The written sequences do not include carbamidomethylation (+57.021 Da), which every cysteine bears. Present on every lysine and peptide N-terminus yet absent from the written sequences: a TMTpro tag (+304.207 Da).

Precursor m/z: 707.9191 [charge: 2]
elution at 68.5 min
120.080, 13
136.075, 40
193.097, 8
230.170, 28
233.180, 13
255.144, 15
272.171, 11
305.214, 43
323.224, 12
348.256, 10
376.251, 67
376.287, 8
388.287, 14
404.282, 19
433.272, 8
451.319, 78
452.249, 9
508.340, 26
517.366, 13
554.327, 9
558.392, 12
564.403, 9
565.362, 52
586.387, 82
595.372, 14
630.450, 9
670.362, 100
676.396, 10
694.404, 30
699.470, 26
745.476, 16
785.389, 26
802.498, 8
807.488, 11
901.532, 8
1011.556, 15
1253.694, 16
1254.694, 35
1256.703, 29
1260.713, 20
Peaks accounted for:
255.144 → y2-NH3
272.171 → y2
305.214 → whole tag
376.287 → a1
404.282 → b1
517.366 → b2
630.450 → b3
670.362 → y6
745.476 → b4
785.389 → y7
802.498 → b5
1011.556 → y9
Putative peptide: VLLDGVQNPR (0.99)
Molecular formula: C56[13C]7H108N16[15N]2O18
Share of listed intensity explained: 29%

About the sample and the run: Species of origin: Homo sapiens. Enzymatic digestion was performed using trypsin. Peptides were fragmented with HCD and the spectra were recorded on Orbitrap Exploris 480.